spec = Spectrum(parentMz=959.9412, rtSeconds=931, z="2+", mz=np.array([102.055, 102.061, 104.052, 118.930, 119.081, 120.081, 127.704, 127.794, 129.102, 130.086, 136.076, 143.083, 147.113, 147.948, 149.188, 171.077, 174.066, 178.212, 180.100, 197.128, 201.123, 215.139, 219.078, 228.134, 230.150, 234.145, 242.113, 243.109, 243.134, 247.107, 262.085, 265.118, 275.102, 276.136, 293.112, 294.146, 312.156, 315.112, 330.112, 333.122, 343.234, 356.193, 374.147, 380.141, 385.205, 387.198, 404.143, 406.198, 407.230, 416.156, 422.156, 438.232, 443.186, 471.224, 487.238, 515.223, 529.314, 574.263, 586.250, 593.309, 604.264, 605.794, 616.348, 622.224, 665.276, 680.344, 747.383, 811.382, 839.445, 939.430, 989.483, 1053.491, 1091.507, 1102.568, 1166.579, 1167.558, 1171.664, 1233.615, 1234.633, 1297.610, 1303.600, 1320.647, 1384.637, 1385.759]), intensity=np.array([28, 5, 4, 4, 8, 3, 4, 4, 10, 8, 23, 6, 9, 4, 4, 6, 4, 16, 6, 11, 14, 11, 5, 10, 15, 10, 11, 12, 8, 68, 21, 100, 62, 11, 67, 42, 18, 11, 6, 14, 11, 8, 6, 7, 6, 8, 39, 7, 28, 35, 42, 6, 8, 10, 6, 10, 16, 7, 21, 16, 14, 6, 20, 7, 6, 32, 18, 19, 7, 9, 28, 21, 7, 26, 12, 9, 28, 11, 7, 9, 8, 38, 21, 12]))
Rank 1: EYEISMLNQMSWLM[Oxidation]K - 99%
Elemental formula: C84H131N19O26S3; Theoretical neutral mass: 1917.8675 Da; Mass error: +0.2 ppm; Intensity explained: 66%; Bond coverage: 13 of 14; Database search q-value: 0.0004; Precursor neutral mass: 1917.868 Da
Fragment assignments:
a1	102.055
imm(M)	104.052
y1-H2O	129.102
y1-NH3	130.086
imm(Y)	136.076
y1	147.113
int(IS)	201.123
int(EI-CO)	215.139
int(SM)	219.078
int(LN)	228.134
y2-CH4SO	230.150
int(NQ)	243.109
int(EI)	243.134
a2	265.118
b2-H2O	275.102
y2-H2O	276.136
b2	293.112
y2	294.146
y3-CH4SO	343.234
int(LNQ)	356.193
int(NQM)	374.147
b3-H2O	404.143
int(YEI)	406.198
y3	407.230
b3	422.156
y4-CH4SO	529.314
y4	593.309
b5-H2O	604.264
y5-CH4SO	616.348
y5	680.344
y6-CH4SO	747.383
y6	811.382
y7	939.430
y8-CH4SO	989.483
y8	1053.491
y9-CH4SO	1102.568
y9	1166.579
y10-CH4SO	1233.615
y10	1297.610
y11-CH4SO	1320.647
y11	1384.637

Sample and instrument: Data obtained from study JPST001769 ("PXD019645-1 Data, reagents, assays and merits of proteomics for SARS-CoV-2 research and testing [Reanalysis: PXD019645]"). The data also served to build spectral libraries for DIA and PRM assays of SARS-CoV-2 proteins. Proteolytic enzyme: trypsin. The mass spectrometer used for acquisition was Orbitrap Fusion Lumos.